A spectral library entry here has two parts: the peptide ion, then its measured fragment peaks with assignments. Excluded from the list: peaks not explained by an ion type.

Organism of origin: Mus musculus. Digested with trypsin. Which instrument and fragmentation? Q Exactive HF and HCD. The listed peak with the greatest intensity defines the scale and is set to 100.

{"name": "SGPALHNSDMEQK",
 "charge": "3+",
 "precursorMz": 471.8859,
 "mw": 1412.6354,
 "ions": [[101.071,9,"imm Q"],[102.055,13,"imm E"],[110.072,47,"imm H"],[117.066,22,"a2"],[129.102,77,"y1-H2O"],[130.086,45,"y1-NH3"],[145.061,24,"b2"],[147.113,100,"y1"],[226.118,10,"internal-GPA"],[258.144,22,"y2-NH3"],[275.171,9,"y2"],[423.867,24,"y11+++"],[426.236,9,"b5"],[494.712,14,"y8++"],[535.254,8,"y4"],[551.252,14,"y9++"],[586.774,17,"y10++"],[635.302,17,"y11++"],[737.318,10,"y6"],[851.357,13,"y7"],[988.415,9,"y8"]]}
P(correct): 99%

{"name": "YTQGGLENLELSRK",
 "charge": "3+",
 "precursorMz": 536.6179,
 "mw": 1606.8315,
 "ions": [[101.071,49,"imm Q"],[102.055,20,"imm E"],[129.102,28,"y1-H2O"],[130.086,17,"y1-NH3"],[136.076,100,"imm Y"],[147.113,31,"y1"],[237.123,38,"a2"],[265.118,12,"b2"],[390.250,11,"y3"],[486.270,7,"y8-NH3++"],[494.776,8,"y8++"],[503.333,25,"y4"],[608.341,35,"y11++"],[632.375,35,"y5"],[663.363,18,"y12-H2O++"],[663.860,39,"y12-NH3++"],[672.367,14,"y12++"],[722.892,15,"y13++"],[745.457,13,"y6"],[859.504,21,"y7"],[988.546,13,"y8"],[1215.670,11,"y11"]]}
P(correct): 99%

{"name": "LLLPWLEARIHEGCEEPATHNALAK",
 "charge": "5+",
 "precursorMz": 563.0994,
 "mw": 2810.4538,
 "ions": [[102.056,5,"imm E"],[110.072,10,"imm H"],[129.102,14,"y1-H2O"],[130.087,10,"y1-NH3"],[147.113,15,"y1"],[159.092,10,"imm W"],[183.150,9,"internal-LP-CO"],[199.181,100,"a2"],[211.145,7,"internal-LP"],[218.150,9,"y2"],[227.175,72,"b2"],[256.144,23,"internal-PW-CO"],[284.139,27,"internal-PW"],[327.191,8,"y6++"],[377.713,9,"y7++"],[397.223,8,"internal-LPW"],[452.754,6,"y9-H2O++"],[461.759,40,"y9++"],[516.315,9,"y5"],[649.657,5,"y18+++"],[653.379,11,"y6"],[692.670,12,"y19+++"],[730.367,31,"y20+++"],[754.422,16,"y7"],[792.392,21,"y21+++"],[824.740,9,"y22+++"],[860.406,5,"y16++"],[922.512,25,"y9"],[1038.507,5,"y19++"]]}
P(correct): 99%